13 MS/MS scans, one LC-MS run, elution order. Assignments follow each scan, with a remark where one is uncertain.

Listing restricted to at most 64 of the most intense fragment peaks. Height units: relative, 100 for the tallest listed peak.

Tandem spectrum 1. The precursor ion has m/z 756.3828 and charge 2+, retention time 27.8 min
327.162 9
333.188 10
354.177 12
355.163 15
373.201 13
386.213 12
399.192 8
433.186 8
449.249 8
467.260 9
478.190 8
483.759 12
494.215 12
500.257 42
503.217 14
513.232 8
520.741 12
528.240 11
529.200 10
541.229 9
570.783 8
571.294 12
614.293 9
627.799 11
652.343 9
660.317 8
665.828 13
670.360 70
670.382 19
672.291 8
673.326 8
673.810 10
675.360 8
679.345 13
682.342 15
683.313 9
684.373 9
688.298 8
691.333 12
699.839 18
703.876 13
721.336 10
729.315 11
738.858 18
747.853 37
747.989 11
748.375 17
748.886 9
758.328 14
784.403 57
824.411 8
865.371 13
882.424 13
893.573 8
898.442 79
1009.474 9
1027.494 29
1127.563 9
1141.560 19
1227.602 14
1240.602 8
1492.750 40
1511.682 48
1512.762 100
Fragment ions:
898.442 y8
670.360 y6
784.403 y7
500.257 y4
1027.494 y9
699.839 y13 2+
355.163 b4-NH3
1227.602 y11
691.333 y13-NH3 2+
354.177 b4-H2O
386.213 y3
1009.474 y9-H2O
467.260 b5-H2O
1240.602 b12
570.783 y10 2+
What it could be: {"IGNSLENNGINNPR": 0.99}
Elemental formula: C61H102N22O23; Order taken from the database: G2-N3, G9-I10, P13-R14

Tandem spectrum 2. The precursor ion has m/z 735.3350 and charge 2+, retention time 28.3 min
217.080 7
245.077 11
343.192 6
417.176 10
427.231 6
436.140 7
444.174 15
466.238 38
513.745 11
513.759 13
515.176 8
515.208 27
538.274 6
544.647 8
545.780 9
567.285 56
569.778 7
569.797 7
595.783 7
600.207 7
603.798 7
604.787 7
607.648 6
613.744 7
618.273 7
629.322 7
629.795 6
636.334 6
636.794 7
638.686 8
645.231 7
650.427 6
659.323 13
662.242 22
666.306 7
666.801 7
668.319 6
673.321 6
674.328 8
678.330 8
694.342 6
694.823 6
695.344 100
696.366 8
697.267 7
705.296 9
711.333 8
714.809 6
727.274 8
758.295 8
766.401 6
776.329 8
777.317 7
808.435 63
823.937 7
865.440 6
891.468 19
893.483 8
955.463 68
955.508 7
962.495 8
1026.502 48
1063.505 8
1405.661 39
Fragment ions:
695.344 y6
955.463 y8
808.435 y7
567.285 y5
1026.502 y9
466.238 y4
515.208 b5
662.242 b6
891.468 y8-CH4SO
444.174 b4
513.759 y9 2+
245.077 b2
758.295 b7-NH3
711.333 b7-CH4SO
604.787 y11-NH3 2+
217.080 a2
What it could be: {"DEAQAM[+15.9949]IQTGYAR": 0.99}
Elemental formula: C60H96N18O23S; Order taken from the database: D1-E2, A3-Q4, G10-R13

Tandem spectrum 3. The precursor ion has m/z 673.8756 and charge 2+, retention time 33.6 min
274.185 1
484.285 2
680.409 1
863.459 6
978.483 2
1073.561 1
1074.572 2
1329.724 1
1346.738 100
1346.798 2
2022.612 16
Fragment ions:
1346.738 prec
863.459 y7
484.285 b4
978.483 y8
1073.561 b9
680.409 b6
274.185 y2
What it could be: {"VLRDPVYTEVR": 0.90}
Elemental formula: C60H99N17O18; Order taken from the database: V1-R3, P5-V6, Y7-E9, V10-R11

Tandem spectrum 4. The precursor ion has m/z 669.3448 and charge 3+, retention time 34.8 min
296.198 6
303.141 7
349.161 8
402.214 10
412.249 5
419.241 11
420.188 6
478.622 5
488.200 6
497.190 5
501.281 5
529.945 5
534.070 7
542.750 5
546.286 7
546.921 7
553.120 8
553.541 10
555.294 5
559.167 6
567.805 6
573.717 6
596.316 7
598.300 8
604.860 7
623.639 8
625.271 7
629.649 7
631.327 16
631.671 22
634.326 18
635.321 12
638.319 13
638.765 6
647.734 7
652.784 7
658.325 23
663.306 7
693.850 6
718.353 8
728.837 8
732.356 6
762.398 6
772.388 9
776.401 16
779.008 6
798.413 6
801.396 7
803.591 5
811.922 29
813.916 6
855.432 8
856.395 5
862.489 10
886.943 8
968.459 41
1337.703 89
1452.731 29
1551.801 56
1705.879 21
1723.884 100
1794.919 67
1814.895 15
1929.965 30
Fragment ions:
1723.884 y15
1337.703 y11
1794.919 y16
1551.801 y13
811.922 y14 2+
1452.731 y12
1705.879 y15-H2O
634.326 y5
776.401 y13 2+
631.327 y17 3+
419.241 y3
402.214 y3-NH3
718.353 y12-NH3 2+
596.316 y10-NH3 2+
What it could be: {"NPATAVDERPALHSQPFR": 0.90}
Elemental formula: C87H136N28O27; Order taken from the database: E8-H13, S14-Q15, P16-R18

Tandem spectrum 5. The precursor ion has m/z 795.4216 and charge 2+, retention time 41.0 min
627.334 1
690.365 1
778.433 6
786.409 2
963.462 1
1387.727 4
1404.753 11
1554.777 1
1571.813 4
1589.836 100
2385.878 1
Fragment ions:
1589.836 prec
1404.753 y12
778.433 y6
1387.727 y12-NH3
786.409 prec-H2O 2+
963.462 y8-NH3
690.365 y5-NH3
What it could be: {"NAPITLSDANYVRR": 0.60}

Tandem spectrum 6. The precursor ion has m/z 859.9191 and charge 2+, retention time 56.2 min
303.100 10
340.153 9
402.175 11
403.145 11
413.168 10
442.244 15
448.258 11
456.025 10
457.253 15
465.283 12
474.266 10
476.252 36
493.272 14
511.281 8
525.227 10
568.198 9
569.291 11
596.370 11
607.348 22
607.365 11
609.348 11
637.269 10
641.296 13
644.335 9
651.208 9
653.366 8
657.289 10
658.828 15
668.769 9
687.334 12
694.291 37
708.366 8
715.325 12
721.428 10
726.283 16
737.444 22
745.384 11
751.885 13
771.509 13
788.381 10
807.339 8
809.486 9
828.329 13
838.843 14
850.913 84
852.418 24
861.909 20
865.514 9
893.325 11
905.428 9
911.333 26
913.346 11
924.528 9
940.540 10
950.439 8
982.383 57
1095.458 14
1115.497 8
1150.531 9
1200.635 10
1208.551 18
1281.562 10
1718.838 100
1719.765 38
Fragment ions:
850.913 prec-H2O 2+
982.383 y10
694.291 y7
911.333 y9
607.348 b6-NH3
737.444 b7
1208.551 y12
493.272 b5-H2O
1095.458 y11
893.325 y9-H2O
637.269 y6
865.514 b9
511.281 b5
What it could be: {"QPITALLAGC[+57.0215]GGGSC[+57.0215]TR": 0.90}
Elemental formula: C69H119N23O24S2; Order taken from the database: Q1-A5, G12-R17

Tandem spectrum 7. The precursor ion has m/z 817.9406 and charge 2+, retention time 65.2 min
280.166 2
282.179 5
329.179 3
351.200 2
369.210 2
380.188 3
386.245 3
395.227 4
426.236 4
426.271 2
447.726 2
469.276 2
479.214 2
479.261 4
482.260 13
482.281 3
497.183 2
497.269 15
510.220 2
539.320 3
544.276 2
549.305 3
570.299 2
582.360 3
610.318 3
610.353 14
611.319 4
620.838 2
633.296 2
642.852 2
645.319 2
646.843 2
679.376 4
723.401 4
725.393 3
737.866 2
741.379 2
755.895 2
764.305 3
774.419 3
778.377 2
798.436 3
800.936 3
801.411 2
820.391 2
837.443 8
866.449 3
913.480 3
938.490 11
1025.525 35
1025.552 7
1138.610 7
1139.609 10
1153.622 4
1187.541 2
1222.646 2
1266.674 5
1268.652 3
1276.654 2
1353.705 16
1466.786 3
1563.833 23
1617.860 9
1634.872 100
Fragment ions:
1634.872 prec
1025.525 y9
1563.833 y14
1353.705 y12
497.269 b5
610.353 b6
482.260 y4
938.490 y8
1139.609 y10 13C
837.443 y7
1138.610 y10
1025.552 b10
1266.674 y11
282.179 b3
679.376 b7-H2O
426.236 int(PISQ)
723.401 y6
1153.622 b11
479.261 b5-H2O
395.227 y3
798.436 b8
539.320 int(PISQL)
582.360 a6
610.318 y5
1466.786 y13
329.179 int(ISQ)
369.210 b4
351.200 b4-H2O
1222.646 b12-H2O
469.276 a5
What it could be: {"APISQLSTNLQSTFK": 0.99}
Elemental formula: C72H119N19O24; Order taken from the database: T13-K15

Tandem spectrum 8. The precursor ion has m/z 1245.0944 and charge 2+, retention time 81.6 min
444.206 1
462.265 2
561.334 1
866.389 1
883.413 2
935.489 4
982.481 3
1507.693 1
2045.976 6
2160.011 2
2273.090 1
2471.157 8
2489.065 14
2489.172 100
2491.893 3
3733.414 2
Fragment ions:
2489.172 prec
2045.976 y19
935.489 y8
982.481 b9
2160.011 y20
462.265 y4
883.413 b8
444.206 b4
866.389 b8-NH3
2273.090 y21
561.334 y5
1507.693 y14
What it could be: {"TDLNPDNLVGGDDLDPNYVLSSR": 0.90}
Elemental formula: C105H165N29O41; Order taken from the database: T1-D2, P5-L8, G10-D15, P16-Y18, L20-R23

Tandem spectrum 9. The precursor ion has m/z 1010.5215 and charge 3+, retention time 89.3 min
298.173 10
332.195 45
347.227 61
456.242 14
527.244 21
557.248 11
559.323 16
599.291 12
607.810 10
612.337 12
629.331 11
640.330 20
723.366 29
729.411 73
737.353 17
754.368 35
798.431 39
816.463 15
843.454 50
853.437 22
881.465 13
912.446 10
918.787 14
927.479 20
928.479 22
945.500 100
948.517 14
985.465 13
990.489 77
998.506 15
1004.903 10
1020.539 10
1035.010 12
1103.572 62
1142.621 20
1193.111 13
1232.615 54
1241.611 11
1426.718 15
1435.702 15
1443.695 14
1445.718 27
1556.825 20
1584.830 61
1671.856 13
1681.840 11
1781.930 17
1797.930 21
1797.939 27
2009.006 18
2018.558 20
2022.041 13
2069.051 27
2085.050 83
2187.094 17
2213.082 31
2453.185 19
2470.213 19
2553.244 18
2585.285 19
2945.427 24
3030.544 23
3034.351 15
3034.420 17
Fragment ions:
945.500 b9
2085.050 y19
990.489 y9
729.411 y7
1103.572 y10
1584.830 b15
347.227 y3
1232.615 y11
843.454 y8
332.195 b3
723.366 y13 2+
1445.718 y13
1797.939 b17
928.479 b9-NH3
527.244 int(PVTDN)
640.330 int(PVTDNI)
927.479 b9-H2O
1556.825 a15
2585.285 y24
2187.094 b20
559.323 b5
816.463 b8
456.242 int(INVE)
2022.041 b19-H2O
1681.840 b16-NH3
629.331 b6-NH3
298.173 int(PVT)
607.810 y11-H2O 2+
What it could be: {"IFALNSGLEPVTDNINVEIM[+15.9949]NPDGITVK": 0.90}
Elemental formula: C133H217N33O45S; Order taken from the database: I1-A3, S6-L8, P10-I15, N16-V17, P22-I25, T26-K28

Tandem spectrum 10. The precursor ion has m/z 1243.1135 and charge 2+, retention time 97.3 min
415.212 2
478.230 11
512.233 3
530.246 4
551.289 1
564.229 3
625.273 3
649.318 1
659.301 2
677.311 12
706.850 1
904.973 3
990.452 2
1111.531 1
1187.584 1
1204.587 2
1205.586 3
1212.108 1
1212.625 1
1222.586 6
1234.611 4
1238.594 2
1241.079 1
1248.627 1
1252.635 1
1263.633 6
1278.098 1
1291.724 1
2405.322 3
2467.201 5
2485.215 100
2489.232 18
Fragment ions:
2485.215 prec
677.311 b6
478.230 y4
1263.633 y11
1222.586 b11
530.246 b5
1234.611 prec-NH3 2+
625.273 y5
904.973 y16 2+
512.233 b5-H2O
1205.586 b11-H2O 13C
659.301 b6-H2O
1204.587 b11-H2O
990.452 b9-H2O
415.212 b4
649.318 a6
What it could be: {"TAELDFPSFTIPLTDLVM[+15.9949]PSM[+15.9949]K": 0.90}
Elemental formula: C112H177N23O36S2; Order taken from the database: T1-L4, P7-I11, P12-V17, P19-K22

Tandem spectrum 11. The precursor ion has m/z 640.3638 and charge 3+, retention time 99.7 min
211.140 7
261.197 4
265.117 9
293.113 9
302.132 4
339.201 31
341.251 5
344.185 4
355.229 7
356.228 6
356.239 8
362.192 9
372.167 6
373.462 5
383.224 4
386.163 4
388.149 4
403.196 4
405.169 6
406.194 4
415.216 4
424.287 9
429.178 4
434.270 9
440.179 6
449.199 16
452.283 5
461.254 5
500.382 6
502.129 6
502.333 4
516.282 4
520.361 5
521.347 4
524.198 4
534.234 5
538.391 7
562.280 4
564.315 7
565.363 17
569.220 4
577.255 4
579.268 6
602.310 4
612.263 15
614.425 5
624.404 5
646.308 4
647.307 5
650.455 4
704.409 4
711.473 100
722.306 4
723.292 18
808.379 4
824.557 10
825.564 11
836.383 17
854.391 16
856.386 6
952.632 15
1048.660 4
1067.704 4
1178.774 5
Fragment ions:
711.473 y6
339.201 int(QIP)
723.292 b6-H2O
836.383 b7-H2O
449.199 int(EFAT)
854.391 b7
612.263 b5
824.557 y7
265.117 a2
293.113 b2
356.239 y6 2+
355.229 int(ILQ)
440.179 b3
452.283 int(LQIP)
614.425 y5
1178.774 y10
302.132 int(ATE)
1048.660 y9-NH3
415.216 int(ATEI)
What it could be: {"YEFATEILQIPIQLLK": 0.99}
Elemental formula: C92H147N19O25; Order taken from the database: Y1-E2, A4-T5, L8-Q9, I12-K16

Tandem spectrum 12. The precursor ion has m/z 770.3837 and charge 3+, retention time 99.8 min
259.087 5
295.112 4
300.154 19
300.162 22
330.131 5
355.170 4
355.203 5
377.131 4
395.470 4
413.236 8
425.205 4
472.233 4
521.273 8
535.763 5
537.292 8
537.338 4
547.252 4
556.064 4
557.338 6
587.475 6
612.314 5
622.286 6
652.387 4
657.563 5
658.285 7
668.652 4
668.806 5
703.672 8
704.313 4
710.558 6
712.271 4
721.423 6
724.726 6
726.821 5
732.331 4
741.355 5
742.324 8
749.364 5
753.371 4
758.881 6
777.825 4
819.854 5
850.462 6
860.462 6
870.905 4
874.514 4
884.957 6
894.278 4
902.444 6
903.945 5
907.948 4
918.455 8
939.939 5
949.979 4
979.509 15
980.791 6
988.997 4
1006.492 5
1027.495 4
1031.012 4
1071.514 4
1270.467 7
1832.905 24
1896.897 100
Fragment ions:
1896.897 y16
1832.905 y16-CH4SO
300.154 b3
979.509 y8
413.236 b4
658.285 int(PGEVM[+15.9949]Q)
721.423 y6
850.462 y7
939.939 y16-H2O 2+
What it could be: {"AIDIPGEVM[+15.9949]QM[+15.9949]LEEAINYLK": 0.90}
Elemental formula: C101H165N23O34S2; Order taken from the database: A1-D3, P5-L12, A15-K20

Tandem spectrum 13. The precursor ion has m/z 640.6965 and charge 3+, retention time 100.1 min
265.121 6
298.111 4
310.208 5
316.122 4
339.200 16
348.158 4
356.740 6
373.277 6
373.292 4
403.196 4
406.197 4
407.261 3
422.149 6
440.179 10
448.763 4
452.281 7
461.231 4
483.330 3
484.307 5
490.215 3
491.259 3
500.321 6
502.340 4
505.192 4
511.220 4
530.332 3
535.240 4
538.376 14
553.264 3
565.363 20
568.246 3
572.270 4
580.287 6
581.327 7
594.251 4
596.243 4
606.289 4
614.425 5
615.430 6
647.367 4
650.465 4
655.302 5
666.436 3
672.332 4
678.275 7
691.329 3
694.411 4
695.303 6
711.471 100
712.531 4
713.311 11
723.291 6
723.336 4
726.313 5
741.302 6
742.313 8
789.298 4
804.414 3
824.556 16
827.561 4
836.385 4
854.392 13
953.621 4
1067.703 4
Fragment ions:
711.471 y6
565.363 int(PIQLL)
824.556 y7
339.200 int(QIP)
854.392 b7
713.311 a6
440.179 b3
452.281 int(LQIP)
615.430 y5 13C
265.121 a2
373.277 y3
741.302 b6
723.291 b6-H2O
484.307 y4-NH3
614.425 y5
836.385 b7-H2O
511.220 b4
594.251 b5-H2O
What it could be: {"YEFATEILQIPIQLLK picked at isotope +1": 0.90}
Elemental formula: C92H147N19O25; Order taken from the database: Y1-F3, T5-E6, L8-Q9, I12-Q13, L14-K16

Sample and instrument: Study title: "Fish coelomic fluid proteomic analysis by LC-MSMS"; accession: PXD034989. Cleavage enzyme: trypsin. Instrument used: timsTOF Pro.